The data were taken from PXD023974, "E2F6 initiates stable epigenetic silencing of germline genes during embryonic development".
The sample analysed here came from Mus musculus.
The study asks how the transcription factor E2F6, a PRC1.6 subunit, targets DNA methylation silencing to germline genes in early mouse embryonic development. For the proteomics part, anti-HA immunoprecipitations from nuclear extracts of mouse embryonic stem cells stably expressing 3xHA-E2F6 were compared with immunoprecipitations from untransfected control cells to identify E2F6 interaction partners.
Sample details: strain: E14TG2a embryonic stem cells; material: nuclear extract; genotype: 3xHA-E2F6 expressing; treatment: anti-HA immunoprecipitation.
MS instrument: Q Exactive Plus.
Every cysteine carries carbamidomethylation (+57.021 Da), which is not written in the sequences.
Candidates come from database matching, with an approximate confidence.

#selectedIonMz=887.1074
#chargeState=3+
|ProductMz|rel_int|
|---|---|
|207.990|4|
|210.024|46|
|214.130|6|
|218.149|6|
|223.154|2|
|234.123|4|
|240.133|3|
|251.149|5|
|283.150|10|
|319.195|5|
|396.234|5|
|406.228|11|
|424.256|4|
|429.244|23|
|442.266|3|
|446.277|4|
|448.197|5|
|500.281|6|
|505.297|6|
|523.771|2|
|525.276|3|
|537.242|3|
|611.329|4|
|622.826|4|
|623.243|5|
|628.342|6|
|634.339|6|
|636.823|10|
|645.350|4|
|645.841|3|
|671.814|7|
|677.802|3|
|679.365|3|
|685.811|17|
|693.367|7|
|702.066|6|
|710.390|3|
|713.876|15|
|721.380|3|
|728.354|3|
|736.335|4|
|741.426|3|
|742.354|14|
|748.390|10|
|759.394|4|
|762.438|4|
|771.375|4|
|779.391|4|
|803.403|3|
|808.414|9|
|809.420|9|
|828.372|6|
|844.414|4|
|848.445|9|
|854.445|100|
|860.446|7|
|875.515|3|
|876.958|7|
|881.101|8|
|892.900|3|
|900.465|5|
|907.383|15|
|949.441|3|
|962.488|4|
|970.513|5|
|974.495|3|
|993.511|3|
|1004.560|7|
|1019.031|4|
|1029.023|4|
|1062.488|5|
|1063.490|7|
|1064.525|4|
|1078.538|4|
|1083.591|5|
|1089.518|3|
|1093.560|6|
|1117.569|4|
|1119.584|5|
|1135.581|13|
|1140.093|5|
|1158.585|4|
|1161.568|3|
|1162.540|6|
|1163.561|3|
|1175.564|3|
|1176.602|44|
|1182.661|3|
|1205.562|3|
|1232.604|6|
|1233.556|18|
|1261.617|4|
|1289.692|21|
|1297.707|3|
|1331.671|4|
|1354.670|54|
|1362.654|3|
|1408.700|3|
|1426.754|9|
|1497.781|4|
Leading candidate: RGS(ph)LELGNPSAAHLGDELKEVSTAK
Confidence: 99%
Modifications: phosphorylation on S3
Molecular formula: C109H184N33O42P
Precursor mass error: -0.4 ppm
Matched intensity: 55%
Bonds covered: 18 of 24
Taxon: Mus musculus
Neutral mass: 2658.300 Da
Residues the ladder does not order: R1-G2, L4-E5, G7-N8, P9-A11, A24-K25
Assigned peaks: 854.445 p-98(3+), 1176.602 y11, 1289.692 y12, 1233.556 b12, 685.811 b13(2+), 713.876 y13(2+), 742.354 b14(2+), 1135.581 b12-98, 406.228 y4, 636.823 b13-98(2+), 283.150 b3-98, 1426.754 y13, 809.420 b8-98, 881.101 p-18(3+), 876.958 y17(2+), 1004.560 y9, 693.367 b14-98(2+), 214.130 b2, 505.297 y5, 828.372 b16(2+), 634.339 y6, 218.149 y2, 319.195 y3, 1140.093 y22(2+), 1119.584 y10, 396.234 b4-98, 251.149 int(HL), 645.350 y12(2+), 736.335 b6, 1497.781 y14, 1029.023 b20-98(2+), 762.438 y7, 1019.031 y20(2+), 962.488 y19(2+), 779.391 b16-98(2+), 1158.585 y11-18, 525.276 b5-98, 949.441 b18(2+), 892.900 b17(2+), 993.511 b10-98, 537.242 b10-18(2+), 875.515 y8, 645.841 y12(2+) isotope, 1205.562 a12, 223.154 int(HL-28)